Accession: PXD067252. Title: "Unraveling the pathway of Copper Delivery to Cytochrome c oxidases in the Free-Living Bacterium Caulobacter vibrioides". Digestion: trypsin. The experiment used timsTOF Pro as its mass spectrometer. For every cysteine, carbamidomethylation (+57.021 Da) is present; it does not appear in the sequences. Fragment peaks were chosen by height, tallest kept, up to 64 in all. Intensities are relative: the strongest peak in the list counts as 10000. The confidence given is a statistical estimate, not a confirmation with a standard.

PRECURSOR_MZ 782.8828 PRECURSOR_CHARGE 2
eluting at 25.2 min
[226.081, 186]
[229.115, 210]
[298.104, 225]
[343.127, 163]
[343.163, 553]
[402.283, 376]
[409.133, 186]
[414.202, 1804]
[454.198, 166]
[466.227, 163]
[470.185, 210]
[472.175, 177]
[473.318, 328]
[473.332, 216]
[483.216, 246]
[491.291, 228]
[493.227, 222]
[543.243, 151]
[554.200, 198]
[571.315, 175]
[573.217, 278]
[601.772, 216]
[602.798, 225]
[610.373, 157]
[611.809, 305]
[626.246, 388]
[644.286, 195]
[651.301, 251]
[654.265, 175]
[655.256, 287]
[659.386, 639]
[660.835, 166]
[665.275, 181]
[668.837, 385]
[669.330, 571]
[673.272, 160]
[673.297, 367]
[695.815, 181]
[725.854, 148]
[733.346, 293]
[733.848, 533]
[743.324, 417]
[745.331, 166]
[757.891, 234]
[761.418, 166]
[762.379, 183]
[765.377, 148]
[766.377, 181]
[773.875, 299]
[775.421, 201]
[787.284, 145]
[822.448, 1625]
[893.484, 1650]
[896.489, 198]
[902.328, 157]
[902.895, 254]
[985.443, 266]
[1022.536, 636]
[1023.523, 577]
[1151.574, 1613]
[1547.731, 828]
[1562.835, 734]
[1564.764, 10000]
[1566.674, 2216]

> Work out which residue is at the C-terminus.
Arginine, symbol R.

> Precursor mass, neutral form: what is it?
1563.751 Da, calculated as (m/z − 1.00728) × 2.

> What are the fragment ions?
402.283 [y3 +VKR], 473.318 [y4 +A], 659.386 [y6 +AD], 822.448 [y7 +Y], 893.484 [y8 +A], 1022.536 [y9 +Q(deam)], 1151.574 [y10 +E], 611.809 [y11++ +A], 668.837 [y12++ +N], 733.346 [y13++ +E], 229.115 [b2 +VE], 343.163 [b3 +N], 414.202 [b4 +A], 543.243 [b5 +E], 743.324 [b7 +Q(deam)A], 695.815 [b13++], 571.315 [y5-NH3], 602.798 [y11-H2O++], 654.265 [b6-H2O], 655.256 [b6-NH3], 773.875 [p-H2O++], 1564.764 [p]

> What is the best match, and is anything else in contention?
VENAEQ(deam)AYADAVKR, probability 0.99

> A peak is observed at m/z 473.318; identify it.
Peak at m/z 473.318, assigned y4: the last 4 residues (AVKR), charge 1+.

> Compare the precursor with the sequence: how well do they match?
Error in ppm: -1.2 (calculated m/z 782.8837).

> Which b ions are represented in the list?
b2, b3, b4, b5, b7 and b13.

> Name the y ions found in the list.
y3, y4, y6, y7, y8, y9, y10, y11, y12 and y13.